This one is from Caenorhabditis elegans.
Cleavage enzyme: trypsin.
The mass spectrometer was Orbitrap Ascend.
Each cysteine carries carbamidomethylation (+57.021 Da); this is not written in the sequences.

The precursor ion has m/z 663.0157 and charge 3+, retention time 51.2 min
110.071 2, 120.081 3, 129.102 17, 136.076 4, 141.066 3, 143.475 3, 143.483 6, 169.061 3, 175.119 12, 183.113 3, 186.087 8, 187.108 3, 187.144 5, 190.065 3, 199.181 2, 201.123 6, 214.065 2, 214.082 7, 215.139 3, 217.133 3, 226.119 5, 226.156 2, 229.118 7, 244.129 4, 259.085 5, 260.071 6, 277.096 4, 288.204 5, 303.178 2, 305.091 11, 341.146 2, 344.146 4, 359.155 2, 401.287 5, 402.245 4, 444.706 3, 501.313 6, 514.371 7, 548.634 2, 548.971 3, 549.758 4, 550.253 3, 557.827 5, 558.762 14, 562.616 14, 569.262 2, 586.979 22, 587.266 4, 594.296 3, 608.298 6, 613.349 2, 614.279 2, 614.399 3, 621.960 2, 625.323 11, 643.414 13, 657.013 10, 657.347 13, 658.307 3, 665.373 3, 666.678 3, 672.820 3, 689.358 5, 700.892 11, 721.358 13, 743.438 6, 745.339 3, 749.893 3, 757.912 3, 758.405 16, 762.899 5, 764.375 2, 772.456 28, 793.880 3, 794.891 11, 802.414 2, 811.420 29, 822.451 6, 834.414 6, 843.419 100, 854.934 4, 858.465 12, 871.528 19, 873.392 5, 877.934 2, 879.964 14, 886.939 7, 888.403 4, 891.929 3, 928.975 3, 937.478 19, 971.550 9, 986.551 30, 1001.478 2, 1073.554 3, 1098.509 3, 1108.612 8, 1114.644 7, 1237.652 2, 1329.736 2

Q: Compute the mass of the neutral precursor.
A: 1986.025 Da, which is the difference m/z − 1.00728 multiplied by 3.

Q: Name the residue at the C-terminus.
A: R, arginine.

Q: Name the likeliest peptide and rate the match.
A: IDDKDASQKDVQ[Deamidated]ELLLR
ID confidence: 99%

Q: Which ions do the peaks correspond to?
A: 175.12 [y1] | 201.12 [a2] | 229.12 [b2] | 244.13 [int DK] | 288.20 [y2] | 344.15 [b3] | 359.16 [int DDK] | 401.29 [y3] | 514.37 [y4] | 548.63 [y14(3+)] | 548.97 [y14(3+) iso1] | 549.76 [b10-18(2+)] | 550.25 [b10-17(2+)] | 557.83 [y9(2+)] | 558.76 [b10(2+)] | 569.26 [b5-18] | 586.98 [y15(3+)] | 587.27 [b5] | 608.30 [b11(2+)] | 613.35 [y10-17(2+)] | 625.32 [y16(3+)] | 643.41 [y5] | 657.01 [precursor-18(3+)] | 657.35 [precursor-17(3+)] | 658.31 [b6] | 665.37 [y11(2+)] | 672.82 [b12(2+)] | 700.89 [y12(2+)] | 745.34 [b7] | 749.89 [y13-17(2+)] | 758.41 [y13(2+)] | 772.46 [y6] | 793.88 [b14(2+)] | 822.45 [y14(2+)] | 871.53 [y7] | 873.39 [b8] | 879.96 [y15(2+)] | 937.48 [y16(2+)] | 986.55 [y8] | 1098.51 [b10-18] | 1114.64 [y9] | 1329.74 [y11]